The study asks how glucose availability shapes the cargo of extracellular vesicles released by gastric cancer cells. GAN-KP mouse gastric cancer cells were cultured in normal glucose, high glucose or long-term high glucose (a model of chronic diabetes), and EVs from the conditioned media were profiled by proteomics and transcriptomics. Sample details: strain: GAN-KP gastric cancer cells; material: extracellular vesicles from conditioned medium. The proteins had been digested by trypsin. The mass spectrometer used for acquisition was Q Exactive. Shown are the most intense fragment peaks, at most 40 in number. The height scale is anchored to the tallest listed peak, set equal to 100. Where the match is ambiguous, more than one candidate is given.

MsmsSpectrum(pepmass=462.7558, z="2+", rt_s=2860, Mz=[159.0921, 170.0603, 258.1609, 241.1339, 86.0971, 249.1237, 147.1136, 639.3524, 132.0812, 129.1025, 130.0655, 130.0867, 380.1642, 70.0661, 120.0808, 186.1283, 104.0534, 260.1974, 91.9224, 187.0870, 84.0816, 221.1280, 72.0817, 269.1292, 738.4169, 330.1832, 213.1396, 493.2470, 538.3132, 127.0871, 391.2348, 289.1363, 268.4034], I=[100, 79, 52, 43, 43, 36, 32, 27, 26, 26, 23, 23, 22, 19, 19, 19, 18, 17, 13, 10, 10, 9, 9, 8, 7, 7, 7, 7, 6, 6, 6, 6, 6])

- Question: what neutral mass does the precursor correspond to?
  Take the m/z, subtract 1.00728, multiply what remains by 2, and you get 923.497 Da.

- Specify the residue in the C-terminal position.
  The residue is lysine (K).

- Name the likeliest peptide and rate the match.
  WVTFMLK (prob. 0.99)

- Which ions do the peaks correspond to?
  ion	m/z
imm. V	72.08
imm. K-NH3	84.08
imm. L/I	86.10
imm. M	104.05
imm. F	120.08
y(1)-H2O	129.10
y(1)-NH3	130.09
y(1)	147.11
imm. W	159.09
internal TF-CO	221.13
internal TF	249.12
a(2)	258.16
y(2)	260.20
internal TFM	380.16
y(3)	391.23
internal TFML	493.25
y(4)	538.31
y(5)	639.35
y(6)	738.42

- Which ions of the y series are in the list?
  y1, y2, y3, y4, y5 and y6.

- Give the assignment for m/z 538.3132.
  The peak at m/z 538.3132 is the ion y(4), which here means the last 4 residues (FMLK), charge 1+.

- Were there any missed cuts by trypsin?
  It has none.

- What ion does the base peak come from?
  That peak, m/z 159.0921, is imm. W: the immonium ion of tryptophan.